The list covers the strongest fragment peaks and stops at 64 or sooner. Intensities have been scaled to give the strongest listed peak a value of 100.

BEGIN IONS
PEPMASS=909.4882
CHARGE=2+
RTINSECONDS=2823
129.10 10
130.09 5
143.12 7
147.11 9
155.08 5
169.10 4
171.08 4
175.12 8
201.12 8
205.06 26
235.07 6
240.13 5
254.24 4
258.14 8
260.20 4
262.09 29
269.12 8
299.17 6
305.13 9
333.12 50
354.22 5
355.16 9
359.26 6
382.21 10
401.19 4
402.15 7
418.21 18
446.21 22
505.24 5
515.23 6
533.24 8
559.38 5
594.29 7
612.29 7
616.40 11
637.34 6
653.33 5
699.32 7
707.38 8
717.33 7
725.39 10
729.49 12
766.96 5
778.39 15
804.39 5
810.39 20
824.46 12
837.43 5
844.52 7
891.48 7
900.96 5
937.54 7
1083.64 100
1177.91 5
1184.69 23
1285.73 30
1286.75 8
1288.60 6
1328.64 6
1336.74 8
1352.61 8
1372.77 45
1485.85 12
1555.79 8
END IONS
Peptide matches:
1) M[+15.9949]GGALSTTPAADLGSIVIK (confident, 99%)
Chemical formula: C78H136N20O27S; Calculated monoisotopic mass: 1816.9605 Da; Taxon: Anaerostipes caccae
Peak identities: 1083.64 [y11], 333.12 [b4], 1372.77 [y14], 1285.73 [y13], 262.09 [b3], 205.06 [b2], 1184.69 [y12], 446.21 [b5], 418.21 [a5], 1485.85 [y15], 729.49 [y7], 616.40 [y6], 129.10 [y1-18], 382.21 [b5-64], 305.13 [a4], 355.16 [int PAAD], 147.11 [y1], 201.12 [int LS], 269.12 [b4-64], 258.14 [int LGS], 533.24 [b6], 717.33 [b8-18], 844.52 [y8], 515.23 [b6-18], 299.17 [int GGAL], 359.26 [y3], 130.09 [y1-17], 240.13 [int PAA], 505.24 [a6], 559.38 [y5], 260.20 [y2], 169.10 [int PA]

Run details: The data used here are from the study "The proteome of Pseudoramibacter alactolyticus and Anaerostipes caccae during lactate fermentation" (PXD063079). Organisms in this study: Anaerostipes caccae and Pseudoramibacter alactolyticus. The sample: material: cells; time: mid-exponential phase. Enzyme used for proteolysis: trypsin. Fragmentation by HCD; spectra measured on Q Exactive.